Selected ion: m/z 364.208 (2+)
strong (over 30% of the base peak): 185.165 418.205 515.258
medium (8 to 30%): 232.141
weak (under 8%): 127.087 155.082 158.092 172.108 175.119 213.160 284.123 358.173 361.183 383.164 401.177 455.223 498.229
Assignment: LVPGEGR - near certain
Chemical formula: C31H54N10O10
Calculated monoisotopic mass: 726.4024 Da
Matched intensity: 98%
Backbone bonds with an ion: 5 of 6
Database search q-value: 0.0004
Protein: Small ribosomal subunit protein uS9 (rpsI, P21470)
Location: 21-27
Taxon: Bacillus subtilis
What each peak is:
mz,ion
127.087,internal PG-CO
155.082,internal PG
158.092,y1-NH3
175.119,y1
185.165,a2
213.160,b2
232.141,y2
284.123,internal PGE
361.183,y3
401.177,y4-NH3
418.205,y4
498.229,y5-NH3
515.258,y5

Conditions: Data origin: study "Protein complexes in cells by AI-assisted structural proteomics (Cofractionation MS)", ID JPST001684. Sample origin: Bacillus subtilis subsp. subtilis str. 168. Experimental condition: strain: 168. Enzyme used for proteolysis: trypsin. Tandem mass spectra were obtained on Q Exactive.